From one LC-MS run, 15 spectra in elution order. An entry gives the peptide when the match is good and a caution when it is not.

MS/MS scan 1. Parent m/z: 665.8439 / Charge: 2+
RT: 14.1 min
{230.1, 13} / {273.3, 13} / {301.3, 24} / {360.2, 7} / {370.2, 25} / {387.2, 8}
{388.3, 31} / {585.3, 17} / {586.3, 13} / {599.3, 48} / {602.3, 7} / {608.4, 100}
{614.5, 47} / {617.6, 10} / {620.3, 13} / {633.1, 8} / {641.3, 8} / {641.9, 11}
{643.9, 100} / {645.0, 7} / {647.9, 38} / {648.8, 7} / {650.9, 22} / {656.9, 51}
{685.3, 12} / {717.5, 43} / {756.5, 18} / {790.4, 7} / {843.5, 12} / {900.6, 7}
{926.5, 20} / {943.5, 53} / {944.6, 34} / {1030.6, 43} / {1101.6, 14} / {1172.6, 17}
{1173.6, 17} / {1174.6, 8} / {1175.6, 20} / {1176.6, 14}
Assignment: [TMT6plex]-ASPEAASTPRD [99%]
Molecular formula: C52[13C]4H92N15[15N]O21; Theoretical neutral mass: 1329.6727 Da; Neutral mass: 1329.673 Da; Cleavage: one end was not made by the enzyme; Order not fixed by the main ion series: P3-E4, P9-R10
Fragment annotation: 273.3: a1, 301.3: b1, 360.2: a2, 370.2: y3-17 or b2-18, 387.2: y3, 388.3: b2, 599.3: b10^2, 614.5: b4, 656.9: prec-18^2, 685.3: b5, 717.5: y7, 756.5: b6, 843.5: b7, 926.5: b8-18 or y9-17, 943.5: y9, 1030.6: y10

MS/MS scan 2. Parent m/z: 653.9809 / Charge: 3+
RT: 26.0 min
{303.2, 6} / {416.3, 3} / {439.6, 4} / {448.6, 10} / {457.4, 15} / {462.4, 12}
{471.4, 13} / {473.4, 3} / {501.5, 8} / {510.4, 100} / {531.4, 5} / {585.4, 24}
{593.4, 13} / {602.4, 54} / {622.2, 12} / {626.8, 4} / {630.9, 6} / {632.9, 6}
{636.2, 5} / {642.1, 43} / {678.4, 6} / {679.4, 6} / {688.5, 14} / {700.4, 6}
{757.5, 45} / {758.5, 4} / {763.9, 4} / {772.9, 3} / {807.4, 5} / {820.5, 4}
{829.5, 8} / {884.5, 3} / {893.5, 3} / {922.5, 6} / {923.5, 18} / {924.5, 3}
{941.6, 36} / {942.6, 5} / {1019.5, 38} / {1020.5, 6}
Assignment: [TMT6plex]-QVQN[Deamidated]GPSPDEM[Oxidation]DIQR [98%]
Molecular formula: C77[13C]4H131N22[15N]O31S; Theoretical neutral mass: 1958.9207 Da; Neutral mass: 1958.921 Da; Order not fixed by the main ion series: Q1-V2, P6-S7
Fragment annotation: 303.2: y2, 416.3: y3, 457.4: b2, 471.4: b7^2, 510.4: y8^2, 531.4: y4, 585.4: b3, 593.4: y10-18^2, 602.4: y10^2, 622.2: y11-18^2 or y11-17^2, 630.9: y11^2, 632.9: b10-18^2, 642.1: b10^2, 678.4: y5, 688.5: y12^2, 700.4: b4, 757.5: b5, 758.5: b5+i, 763.9: b12-18^2, 772.9: b12^2, 807.4: y6, 820.5: b13-18^2, 829.5: b13^2, 884.5: b14-18^2, 893.5: b14^2, 922.5: y7, 923.5: b7-18, 941.6: b7, 942.6: b7+i, 1019.5: y8, 1020.5: y8+i

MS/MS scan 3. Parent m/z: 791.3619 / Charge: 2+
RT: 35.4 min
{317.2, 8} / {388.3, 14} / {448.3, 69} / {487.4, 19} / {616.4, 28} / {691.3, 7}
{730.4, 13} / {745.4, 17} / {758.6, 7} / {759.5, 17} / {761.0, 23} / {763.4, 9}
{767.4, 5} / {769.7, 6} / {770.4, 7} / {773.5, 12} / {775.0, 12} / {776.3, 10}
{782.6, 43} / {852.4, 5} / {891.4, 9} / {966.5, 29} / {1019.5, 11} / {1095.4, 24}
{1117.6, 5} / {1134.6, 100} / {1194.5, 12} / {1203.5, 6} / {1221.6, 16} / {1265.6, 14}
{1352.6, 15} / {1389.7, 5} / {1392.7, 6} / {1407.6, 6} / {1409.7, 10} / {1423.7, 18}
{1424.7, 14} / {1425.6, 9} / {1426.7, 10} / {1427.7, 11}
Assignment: [TMT6plex]-SAVENC[Carbamidomethyl]Q[Deamidated]DSWR [85%] or [TMT6plex]-SAVEN[Deamidated]C[Carbamidomethyl]QDSWR [15%]
Same sequence; the site is what is uncertain.
Molecular formula: C62[13C]4H101N18[15N]O24S; Theoretical neutral mass: 1580.7092 Da; Neutral mass: 1580.709 Da; Order not fixed by the main ion series: C6-Q7
Fragment annotation for the leading candidate: 317.2: b1, 388.3: b2, 448.3: y3, 487.4: b3, 616.4: b4, 730.4: b5, 782.6: prec-18^2, 852.4: y6, 966.5: y7, 1019.5: b7, 1095.4: y8, 1117.6: b8-17, 1134.6: b8, 1194.5: y9, 1203.5: b9-18, 1221.6: b9, 1265.6: y10, 1389.7: b10-18, 1407.6: b10

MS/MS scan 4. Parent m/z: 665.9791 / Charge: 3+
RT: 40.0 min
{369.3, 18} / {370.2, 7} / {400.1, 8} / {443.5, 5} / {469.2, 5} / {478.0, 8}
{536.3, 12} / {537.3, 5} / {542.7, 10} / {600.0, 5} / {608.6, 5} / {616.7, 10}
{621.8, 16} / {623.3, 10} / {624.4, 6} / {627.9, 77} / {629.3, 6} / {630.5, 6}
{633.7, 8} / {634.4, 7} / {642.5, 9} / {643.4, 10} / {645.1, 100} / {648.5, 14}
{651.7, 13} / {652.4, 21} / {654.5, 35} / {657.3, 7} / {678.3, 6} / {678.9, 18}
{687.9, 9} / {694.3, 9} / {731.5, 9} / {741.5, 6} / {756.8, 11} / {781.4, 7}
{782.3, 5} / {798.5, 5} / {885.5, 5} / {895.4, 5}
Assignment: [TMT6plex]-ATPELGSSENSASS[Phospho]PPR [90%] or [TMT6plex]-ATPELGSSENSAS[Phospho]SPPR [5%]
Same sequence; the site is what is uncertain.
Molecular formula: C76[13C]4H132N22[15N]O34P; Theoretical neutral mass: 1994.9149 Da; Neutral mass: 1994.915 Da; Order not fixed by the main ion series: A1-L5, S8-E9, P15-R17
Fragment annotation for the leading candidate: 369.3: y3, 370.2: y3+i, 478.0: b8-18^2, 536.3: y4, 537.3: y4+i, 623.3: y5, 627.9: y12^2, 694.3: y6, 741.5: b5, 781.4: y7, 798.5: b6, 885.5: b7, 895.4: y8

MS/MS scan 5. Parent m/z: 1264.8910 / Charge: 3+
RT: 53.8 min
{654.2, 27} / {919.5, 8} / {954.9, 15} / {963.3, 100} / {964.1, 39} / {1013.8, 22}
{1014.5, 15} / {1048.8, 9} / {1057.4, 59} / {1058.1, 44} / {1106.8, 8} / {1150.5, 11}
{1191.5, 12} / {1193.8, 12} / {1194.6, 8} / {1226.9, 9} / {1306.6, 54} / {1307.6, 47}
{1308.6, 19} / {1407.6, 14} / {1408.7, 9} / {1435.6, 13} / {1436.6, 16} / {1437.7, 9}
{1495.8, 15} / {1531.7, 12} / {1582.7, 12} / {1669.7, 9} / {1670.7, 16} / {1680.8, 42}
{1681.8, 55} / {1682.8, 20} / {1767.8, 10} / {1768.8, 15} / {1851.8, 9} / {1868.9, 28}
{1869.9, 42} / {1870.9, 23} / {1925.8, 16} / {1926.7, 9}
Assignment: [TMT6plex]-SETSVAN[Deamidated]GSQSESSVSTPSASFEPNNTC[Carbamidomethyl]ENSQSR [65%] or none of these [35%]
Neutral mass: 3791.651 Da
Fragment annotation: 919.5: b7, 963.3: y17^2, 1013.8: y18^2, 1057.4: y19^2, 1106.8: y20^2, 1191.5: b10 or y10-18, 1193.8: y22^2, 1306.6: y11, 1307.6: y11+i, 1407.6: b12, 1408.7: b12+i, 1435.6: y12, 1582.7: y13, 1669.7: y14, 1680.8: b15, 1681.8: b15+i, 1767.8: b16, 1868.9: b17

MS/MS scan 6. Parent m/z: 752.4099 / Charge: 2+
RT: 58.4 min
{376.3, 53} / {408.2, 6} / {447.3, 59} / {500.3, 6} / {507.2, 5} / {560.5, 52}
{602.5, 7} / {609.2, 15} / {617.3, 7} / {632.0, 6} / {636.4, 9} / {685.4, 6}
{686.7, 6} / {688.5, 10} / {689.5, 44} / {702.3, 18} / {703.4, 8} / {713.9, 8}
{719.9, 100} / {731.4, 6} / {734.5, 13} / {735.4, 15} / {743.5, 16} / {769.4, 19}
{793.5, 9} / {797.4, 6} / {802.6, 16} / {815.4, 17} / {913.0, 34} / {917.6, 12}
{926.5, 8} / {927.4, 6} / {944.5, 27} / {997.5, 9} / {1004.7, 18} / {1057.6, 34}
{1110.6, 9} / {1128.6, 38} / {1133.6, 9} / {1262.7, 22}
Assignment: LQEESDLELAK[TMT6plex] [99%]
Molecular formula: C62[13C]4H111N14[15N]O24; Theoretical neutral mass: 1502.8031 Da; Neutral mass: 1502.805 Da; Order not fixed by the main ion series: L1-Q2
Fragment annotation: 376.3: y1, 447.3: y2, 500.3: b4, 560.5: y3, 632.0: y9^2, 685.4: b6-17, 689.5: y4, 702.3: b6, 703.4: b6+i, 743.5: prec-18^2, 797.4: b7-18, 802.6: y5, 815.4: b7, 917.6: y6, 926.5: b8-18, 944.5: b8, 1004.7: y7, 1057.6: b9, 1110.6: b10-18, 1128.6: b10, 1133.6: y8, 1262.7: y9

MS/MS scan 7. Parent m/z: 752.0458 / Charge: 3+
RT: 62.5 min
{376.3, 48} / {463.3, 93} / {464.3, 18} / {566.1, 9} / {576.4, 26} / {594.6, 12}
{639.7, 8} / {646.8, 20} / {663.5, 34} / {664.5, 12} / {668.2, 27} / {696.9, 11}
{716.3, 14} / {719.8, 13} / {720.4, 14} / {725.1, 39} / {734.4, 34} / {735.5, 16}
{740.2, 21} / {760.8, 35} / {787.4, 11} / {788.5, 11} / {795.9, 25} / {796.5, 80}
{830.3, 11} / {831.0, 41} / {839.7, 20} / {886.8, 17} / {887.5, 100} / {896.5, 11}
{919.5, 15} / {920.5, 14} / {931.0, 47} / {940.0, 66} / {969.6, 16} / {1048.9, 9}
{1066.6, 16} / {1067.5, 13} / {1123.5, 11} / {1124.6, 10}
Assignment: [TMT6plex]-QQGGGMM[Oxidation]MGPGGGGAASLSK[TMT6plex] picked at isotope +1 [40%] or [TMT6plex]-QQGGGMMM[Oxidation]GPGGGGAASLSK[TMT6plex] picked at isotope +1 [20%] or [TMT6plex]-QQGGGM[Oxidation]MMGPGGGGAASLSK[TMT6plex] picked at isotope +1 [20%] or [TMT6plex]-Q[Deamidated]QGGGMMM[Oxidation]GPGGGGAASLSK[TMT6plex] [10%] or none of these [10%]
Neutral mass: 2253.116 Da (M+1 peak)
Fragment annotation for the leading candidate: 376.3: y1, 463.3: y2, 464.3: y2+i, 566.1: y11^2, 576.4: y3, 594.6: y12^2, 639.7: b11^2, 663.5: y4, 664.5: y4+i, 668.2: b12^2, 725.1: b14^2, 734.4: y5, 735.5: y5+i, 760.8: b15^2, 788.5: b6 or y6-17, 795.9: b16^2, 839.7: b17^2, 919.5: y8, 1066.6: b8, 1067.5: b8+i, 1123.5: b9

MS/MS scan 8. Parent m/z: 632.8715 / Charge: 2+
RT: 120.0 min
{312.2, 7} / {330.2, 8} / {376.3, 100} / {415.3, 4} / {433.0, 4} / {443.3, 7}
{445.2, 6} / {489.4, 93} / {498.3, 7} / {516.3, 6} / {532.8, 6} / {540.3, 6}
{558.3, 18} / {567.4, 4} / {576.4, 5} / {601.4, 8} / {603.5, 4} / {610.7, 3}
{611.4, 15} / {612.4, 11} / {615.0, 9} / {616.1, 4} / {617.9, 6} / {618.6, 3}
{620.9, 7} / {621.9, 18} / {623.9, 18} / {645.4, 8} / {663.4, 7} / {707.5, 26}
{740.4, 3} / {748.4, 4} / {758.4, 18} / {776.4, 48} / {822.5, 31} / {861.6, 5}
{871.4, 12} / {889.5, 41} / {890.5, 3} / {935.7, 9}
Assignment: ISELDAFLK[TMT6plex] [99%]
Molecular formula: C56[13C]4H98N11[15N]O17; Theoretical neutral mass: 1263.7277 Da; Neutral mass: 1263.728 Da; Order not fixed by the main ion series: S2-E3, A6-F7
Fragment annotation: 312.2: b3-18, 330.2: b3, 376.3: y1, 415.3: a4, 443.3: b4, 489.4: y2, 540.3: b5-18, 558.3: b5, 576.4: y8^2, 601.4: a6, 611.4: b6-18, 623.9: prec-18^2, 707.5: y4, 748.4: a7, 758.4: b7-18, 776.4: b7, 822.5: y5, 861.6: a8, 871.4: b8-18, 889.5: b8, 890.5: b8+i, 935.7: y6

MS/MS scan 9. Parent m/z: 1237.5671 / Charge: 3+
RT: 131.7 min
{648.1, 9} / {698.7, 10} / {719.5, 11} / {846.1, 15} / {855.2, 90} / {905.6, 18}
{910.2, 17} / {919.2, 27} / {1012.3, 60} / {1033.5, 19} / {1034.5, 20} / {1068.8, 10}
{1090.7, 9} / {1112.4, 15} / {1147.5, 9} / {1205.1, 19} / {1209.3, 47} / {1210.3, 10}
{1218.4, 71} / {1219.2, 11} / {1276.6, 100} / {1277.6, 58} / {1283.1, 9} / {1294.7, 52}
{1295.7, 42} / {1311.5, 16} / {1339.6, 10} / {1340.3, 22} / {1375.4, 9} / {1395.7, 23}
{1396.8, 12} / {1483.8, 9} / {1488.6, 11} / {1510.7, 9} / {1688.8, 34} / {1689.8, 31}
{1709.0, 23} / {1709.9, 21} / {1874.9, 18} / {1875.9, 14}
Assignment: [TMT6plex]-DGDTQTDAGGEPDSLGQ[Deamidated]QPTDTPYEWDLDK[TMT6plex] [65%] or [TMT6plex]-DGDTQTDAGGEPDSLGQQ[Deamidated]PTDTPYEWDLDK[TMT6plex] [25%]
Same sequence; the site is what is uncertain.
Neutral mass: 3709.679 Da
Fragment annotation for the leading candidate: 648.1: y8^2, 698.7: y9^2, 719.5: y4, 855.2: y12^2, 905.6: y5, 919.2: y13^2, 1012.3: y15^2, 1033.5: b8, 1034.5: y6, 1068.8: y16^2, 1090.7: b9, 1112.4: y17^2, 1147.5: b10, 1209.3: b22^2, 1218.4: y19^2, 1276.6: b11, 1277.6: b11+i, 1294.7: y8, 1295.7: y8+i, 1311.5: y21^2, 1339.6: y22^2 or b24^2, 1375.4: y23^2, 1395.7: y9, 1396.8: y9+i, 1488.6: b13, 1510.7: y10, 1688.8: b15, 1689.8: b15+i, 1709.0: y12, 1709.9: y12+i, 1874.9: b17, 1875.9: b17+i

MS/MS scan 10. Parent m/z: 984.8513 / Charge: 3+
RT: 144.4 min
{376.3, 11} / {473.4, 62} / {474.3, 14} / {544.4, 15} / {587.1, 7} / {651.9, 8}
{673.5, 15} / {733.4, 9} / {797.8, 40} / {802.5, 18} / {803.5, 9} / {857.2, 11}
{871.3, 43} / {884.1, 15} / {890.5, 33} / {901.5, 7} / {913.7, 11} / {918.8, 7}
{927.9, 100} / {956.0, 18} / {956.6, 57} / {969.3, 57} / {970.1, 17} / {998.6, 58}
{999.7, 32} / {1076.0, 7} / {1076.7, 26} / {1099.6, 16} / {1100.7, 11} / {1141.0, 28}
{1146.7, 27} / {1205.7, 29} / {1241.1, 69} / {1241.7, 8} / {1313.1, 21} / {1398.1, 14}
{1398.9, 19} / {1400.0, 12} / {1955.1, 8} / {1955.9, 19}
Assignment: [TMT6plex]-VGSYGPRPEEYEFLTPVEEAPK[TMT6plex] [99%]
Molecular formula: C130[13C]8H208N28[15N]2O41; Theoretical neutral mass: 2951.5322 Da; Neutral mass: 2951.532 Da; Cleavage: one end was not made by the enzyme; Order not fixed by the main ion series: G2-E9, E10-E12, A20-P21
Fragment annotation: 376.3: y1, 473.4: y2 or b3, 544.4: y3, 587.1: b9^2, 673.5: y4, 797.8: b12^2, 802.5: y5, 803.5: y5+i, 871.3: b13^2, 890.5: y13^2, 901.5: y6, 927.9: b14^2, 969.3: b15-18^2, 998.6: y7, 999.7: y7+i, 1076.0: b17^2, 1099.6: y8, 1100.7: y8+i, 1141.0: b18^2, 1241.1: y19^2 or b20^2, 1313.1: y21^2, 1955.1: b15

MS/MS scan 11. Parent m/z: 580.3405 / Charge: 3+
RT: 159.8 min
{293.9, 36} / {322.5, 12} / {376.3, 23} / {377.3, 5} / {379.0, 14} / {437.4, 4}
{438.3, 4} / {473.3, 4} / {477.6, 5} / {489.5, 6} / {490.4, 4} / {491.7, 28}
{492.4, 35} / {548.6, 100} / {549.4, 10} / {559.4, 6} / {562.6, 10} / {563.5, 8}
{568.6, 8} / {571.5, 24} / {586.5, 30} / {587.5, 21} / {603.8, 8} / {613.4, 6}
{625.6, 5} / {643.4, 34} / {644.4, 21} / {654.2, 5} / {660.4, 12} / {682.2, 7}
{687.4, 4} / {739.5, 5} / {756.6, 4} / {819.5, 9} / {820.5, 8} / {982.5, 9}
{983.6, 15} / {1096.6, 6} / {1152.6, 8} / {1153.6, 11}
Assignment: [TMT6plex]-TMPPYYLGPLK[TMT6plex] picked at isotope +1 [99%]
Molecular formula: C78[13C]8H134N14[15N]2O19S; Theoretical neutral mass: 1736.9941 Da; Neutral mass: 1738.000 Da (M+1 peak); Order not fixed by the main ion series: T1-P3, P4-Y5
Fragment annotation: 293.9: y3^2, 322.5: y4^2, 376.3: y1, 377.3: y1+i, 379.0: y5^2, 489.5: y2, 491.7: b6^2, 548.6: b7^2, 559.4: b3, 586.5: y3, 643.4: y4, 739.5: y5-17, 756.6: y5, 819.5: b5, 982.5: b6, 1152.6: b8

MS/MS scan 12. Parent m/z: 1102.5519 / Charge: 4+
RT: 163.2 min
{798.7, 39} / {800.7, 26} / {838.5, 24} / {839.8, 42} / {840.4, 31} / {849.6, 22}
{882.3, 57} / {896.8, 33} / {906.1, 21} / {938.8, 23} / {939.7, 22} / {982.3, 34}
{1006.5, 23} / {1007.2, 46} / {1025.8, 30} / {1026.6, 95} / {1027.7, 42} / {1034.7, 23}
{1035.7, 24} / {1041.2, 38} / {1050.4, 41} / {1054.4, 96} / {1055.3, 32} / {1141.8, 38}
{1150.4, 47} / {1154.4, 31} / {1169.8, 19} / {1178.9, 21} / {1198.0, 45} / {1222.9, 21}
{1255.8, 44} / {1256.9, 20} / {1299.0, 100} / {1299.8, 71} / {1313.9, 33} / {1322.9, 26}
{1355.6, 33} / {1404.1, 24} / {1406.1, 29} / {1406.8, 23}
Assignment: [TMT6plex]-HQQQSPVSQSMQTLSDSLSGSSLYSTSANLPVMGHEK[TMT6plex] picked at isotope +2 [20%] or [TMT6plex]-HQQQSPVSQ[Deamidated]SMQTLSDSLSGSSLYSTSANLPVMGHEK[TMT6plex] picked at isotope +1 [20%] or [TMT6plex]-HQQQSPVSQSMQ[Deamidated]TLSDSLSGSSLYSTSANLPVMGHEK[TMT6plex] picked at isotope +1 [15%] or [TMT6plex]-HQQQ[Deamidated]SPVSQSMQTLSDSLSGSSLYSTSANLPVMGHEK[TMT6plex] picked at isotope +1 [10%] or none of these [35%]
The extra dalton could be deamidation or an isotope peak.
Neutral mass: 4406.178 Da (M+2 peak)
Fragment annotation for the leading candidate: 798.7: b12^2 or y21^3, 800.7: y13^2, 838.5: b5, 938.8: y15^2, 1006.5: b16^2 or a7, 1025.8: y17^2, 1026.6: y7, 1027.7: y7+i, 1034.7: b7, 1054.4: y18^2, 1150.4: b19^2, 1154.4: y20^2, 1169.8: b20-18^2, 1178.9: b20^2, 1198.0: y21^2, 1299.0: y23^2, 1355.6: y24^2, 1404.1: b24^2, 1406.1: y25^2

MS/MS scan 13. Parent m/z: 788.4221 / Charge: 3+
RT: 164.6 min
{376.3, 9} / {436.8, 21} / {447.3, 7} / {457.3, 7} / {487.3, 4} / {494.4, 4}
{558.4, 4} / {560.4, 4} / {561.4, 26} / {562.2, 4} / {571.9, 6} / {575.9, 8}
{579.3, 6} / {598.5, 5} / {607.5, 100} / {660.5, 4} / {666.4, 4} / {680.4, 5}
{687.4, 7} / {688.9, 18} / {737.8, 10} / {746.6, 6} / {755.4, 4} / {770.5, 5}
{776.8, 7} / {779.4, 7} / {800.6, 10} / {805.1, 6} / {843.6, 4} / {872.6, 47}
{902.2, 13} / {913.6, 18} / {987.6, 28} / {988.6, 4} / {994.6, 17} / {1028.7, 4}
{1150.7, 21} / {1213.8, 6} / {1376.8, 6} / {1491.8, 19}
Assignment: [TMT6plex]-SAVAELIDNAYDPDVNAK[TMT6plex] [99%]
Molecular formula: C98[13C]8H169N23[15N]2O35; Theoretical neutral mass: 2362.2422 Da; Neutral mass: 2362.244 Da; Cleavage: one end was not made by the enzyme; Order not fixed by the main ion series: S1-V3, P13-D14
Fragment annotation: 376.3: y1, 436.8: y6^2, 447.3: y2, 487.3: b3, 494.4: y7^2, 558.4: b4, 561.4: y3, 562.2: y3+i, 571.9: b9^2, 575.9: y8^2, 598.5: b10-18^2, 607.5: b10^2, 660.5: y4, 687.4: b5, 688.9: b11^2, 737.8: b12-18^2, 746.6: b12^2, 800.6: b6, 843.6: b14-18^2, 872.6: y6, 902.2: b15^2, 913.6: b7, 987.6: y7, 994.6: b17^2, 1028.7: b8, 1150.7: y8, 1213.8: b10, 1376.8: b11, 1491.8: b12

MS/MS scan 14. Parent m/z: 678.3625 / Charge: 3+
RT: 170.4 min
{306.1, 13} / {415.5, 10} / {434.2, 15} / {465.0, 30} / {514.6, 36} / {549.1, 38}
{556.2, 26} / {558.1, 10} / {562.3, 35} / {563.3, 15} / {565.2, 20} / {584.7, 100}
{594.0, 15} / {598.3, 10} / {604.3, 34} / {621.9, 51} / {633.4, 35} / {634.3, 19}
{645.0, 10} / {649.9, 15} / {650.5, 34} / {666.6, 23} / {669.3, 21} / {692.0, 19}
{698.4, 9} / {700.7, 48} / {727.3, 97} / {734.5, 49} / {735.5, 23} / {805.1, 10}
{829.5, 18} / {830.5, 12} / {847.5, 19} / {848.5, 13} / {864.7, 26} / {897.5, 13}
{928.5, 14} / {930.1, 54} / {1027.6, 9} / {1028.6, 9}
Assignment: [TMT6plex]-ENLNEVVSALTAQQMR picked at isotope +1 [98%]
Molecular formula: C82[13C]4H147N24[15N]O29S; Theoretical neutral mass: 2031.0622 Da; Neutral mass: 2032.066 Da (M+1 peak); Order not fixed by the main ion series: E1-E5, M15-R16
Fragment annotation: 306.1: y2, 415.5: b5^2 or y7-18^2, 434.2: y3, 549.1: b8-18^2, 558.1: b8^2, 562.3: y4, 563.3: y4+i, 633.4: y5, 634.3: y5+i, 649.9: b10^2, 700.7: b11^2, 734.5: y6, 735.5: y6+i, 829.5: b5, 847.5: y7, 848.5: y7+i, 928.5: b6, 1027.6: b7

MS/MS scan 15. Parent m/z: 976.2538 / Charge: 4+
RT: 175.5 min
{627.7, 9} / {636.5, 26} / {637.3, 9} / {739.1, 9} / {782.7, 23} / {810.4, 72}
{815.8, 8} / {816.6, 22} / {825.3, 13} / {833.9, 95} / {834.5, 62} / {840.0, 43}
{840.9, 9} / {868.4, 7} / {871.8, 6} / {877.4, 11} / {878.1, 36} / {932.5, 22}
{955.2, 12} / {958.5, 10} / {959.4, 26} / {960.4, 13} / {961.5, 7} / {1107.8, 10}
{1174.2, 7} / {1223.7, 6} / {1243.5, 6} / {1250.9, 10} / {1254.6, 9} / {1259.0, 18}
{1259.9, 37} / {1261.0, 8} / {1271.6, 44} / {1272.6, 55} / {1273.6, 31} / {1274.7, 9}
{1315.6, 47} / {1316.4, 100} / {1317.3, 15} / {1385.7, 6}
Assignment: [TMT6plex]-K[TMT6plex]PIC[Carbamidomethyl]QFLVESLHSSQ[Deamidated]MTALPNTPC[Carbamidomethyl]QNADVR picked at isotope +1 [15%] or [TMT6plex]-K[TMT6plex]PIC[Carbamidomethyl]Q[Deamidated]FLVESLHSSQMTALPNTPC[Carbamidomethyl]QNADVR picked at isotope +1 [15%] or none of these [70%]
Neutral mass: 3900.986 Da (M+1 peak)
Fragment annotation for the leading candidate: 636.5: y11^2, 739.1: b15^3, 782.7: b16^3, 840.0: b18^3, 959.4: y8, 960.4: y8+i, 1107.8: b15^2, 1223.7: b17^2, 1254.6: y11-17, 1259.0: b18^2, 1271.6: y11, 1315.6: b19^2

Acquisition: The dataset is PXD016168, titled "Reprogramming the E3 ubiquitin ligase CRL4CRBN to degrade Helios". organism=Homo sapiens. Digested with trypsin. Run on Orbitrap Fusion Lumos, fragmented with CID. Expect fragment mass errors of up to 0.5 m/z.